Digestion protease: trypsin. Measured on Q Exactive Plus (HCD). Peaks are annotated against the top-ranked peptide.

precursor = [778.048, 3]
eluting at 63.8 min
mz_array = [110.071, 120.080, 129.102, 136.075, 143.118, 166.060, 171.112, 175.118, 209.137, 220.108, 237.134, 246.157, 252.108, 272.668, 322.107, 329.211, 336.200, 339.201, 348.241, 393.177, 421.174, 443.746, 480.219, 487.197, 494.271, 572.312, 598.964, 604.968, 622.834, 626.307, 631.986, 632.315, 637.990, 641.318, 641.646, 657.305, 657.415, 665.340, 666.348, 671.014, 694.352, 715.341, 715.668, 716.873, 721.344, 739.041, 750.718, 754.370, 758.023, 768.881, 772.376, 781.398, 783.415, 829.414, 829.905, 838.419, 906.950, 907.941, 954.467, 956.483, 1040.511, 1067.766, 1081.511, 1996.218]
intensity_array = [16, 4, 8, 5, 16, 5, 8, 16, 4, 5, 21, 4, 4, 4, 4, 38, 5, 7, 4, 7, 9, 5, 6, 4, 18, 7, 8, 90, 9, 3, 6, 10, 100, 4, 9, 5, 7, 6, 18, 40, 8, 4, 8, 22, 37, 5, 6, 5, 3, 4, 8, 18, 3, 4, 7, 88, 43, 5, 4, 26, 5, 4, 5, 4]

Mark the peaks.
175.12 (y1 +R), 272.67 (y5(2+)), 657.42 (y6 +I), 329.21 (y6(2+)), 443.75 (y8(2+) +ND), 494.27 (y9(2+) +T), 572.31 (y11(2+) +GV), 622.83 (y12(2+) +T), 666.35 (y13(2+) +S), 716.87 (y14(2+) +T), 781.40 (y15(2+) +E), 838.42 (y16(2+) +N), 906.95 (y17(2+) +H), 956.48 (y18(2+) +V), 671.01 (y19(3+) +V), 1081.51 (y20(2+) +C(triox)), 721.34 (y20(3+)), 754.37 (y21(3+) +V), 171.11 (b2 +AV), 322.11 (b3 +C(triox)), 421.17 (b4 +V), 657.31 (b6 +VH), 829.41 (y16-18(2+)), 829.91 (y16-17(2+)), 143.12 (a2), 393.18 (a4), 772.38 (p-17(3+)), 237.13 (internal-VH), 252.11 (internal-HN), 336.20 (internal-VVH), 480.22 (internal-VHNE), 487.20 (internal-C(triox)VVH), 110.07 (H immonium)

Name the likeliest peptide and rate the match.
AVC(triox)VVHNETSTGVTNDIGGVRR
ID confidence: 90%
Runners-up: none found